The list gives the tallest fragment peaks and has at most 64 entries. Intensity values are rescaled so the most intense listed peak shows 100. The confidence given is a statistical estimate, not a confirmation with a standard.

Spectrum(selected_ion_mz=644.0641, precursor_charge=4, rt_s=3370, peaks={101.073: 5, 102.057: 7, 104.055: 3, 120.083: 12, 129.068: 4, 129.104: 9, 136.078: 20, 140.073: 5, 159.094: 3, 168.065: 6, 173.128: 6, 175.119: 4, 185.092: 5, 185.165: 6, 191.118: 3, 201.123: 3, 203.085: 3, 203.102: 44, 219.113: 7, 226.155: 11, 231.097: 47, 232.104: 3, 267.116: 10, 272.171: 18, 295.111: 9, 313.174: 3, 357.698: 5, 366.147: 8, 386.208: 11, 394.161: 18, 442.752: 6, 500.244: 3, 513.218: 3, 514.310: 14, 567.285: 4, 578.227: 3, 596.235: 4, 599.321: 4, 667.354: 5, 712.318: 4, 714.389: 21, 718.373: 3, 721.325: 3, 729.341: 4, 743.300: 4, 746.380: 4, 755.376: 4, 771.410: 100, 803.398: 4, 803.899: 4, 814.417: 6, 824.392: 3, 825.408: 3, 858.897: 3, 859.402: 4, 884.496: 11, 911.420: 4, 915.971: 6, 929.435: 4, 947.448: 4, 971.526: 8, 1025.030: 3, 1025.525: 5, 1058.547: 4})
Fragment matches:
y4 514.310
y6 714.389
y6^2 357.698
y7 771.410
y8 884.496
y8^2 442.752
y9 971.526
y15^2 803.398
y17^2 915.971
y19^2 1025.030
b2 231.097
b3 394.161
b5 596.235
b6 743.300
y5-H2O^2 313.174
b5-H2O 578.227
a2 203.102
internal SI-CO 173.128
internal AF-CO 191.118
internal SI 201.123
internal MA 203.085
internal AF 219.113
internal PK 226.155
internal YM-CO 267.116
internal YM 295.111
internal YMA 366.147
internal YMAF 513.218
internal PKPFE 599.321
imm(M) 104.055
imm(F) 120.083
imm(Y) 136.078
y15^2 M+1 803.899
y19^2 M+1 1025.525
Candidate sequences:
- TEYMAFPKPFESSSSIGAEKPRN: very high
Modified residues: none
Formula: C114H173N29O37S
Monoisotopic mass: 2572.2268 Da
Explained intensity: 73%
Protein: Pericentriolar material 1 protein (PCM1, Q15154)
Residues: 1174-1196
Precursor neutral mass: 2572.227 Da

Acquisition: Sample: Homo sapiens. Sample details: extract: K-GG peptide immunoprecipitation; dose: 5 mg protein input. The spectra were recorded with HCD fragmentation.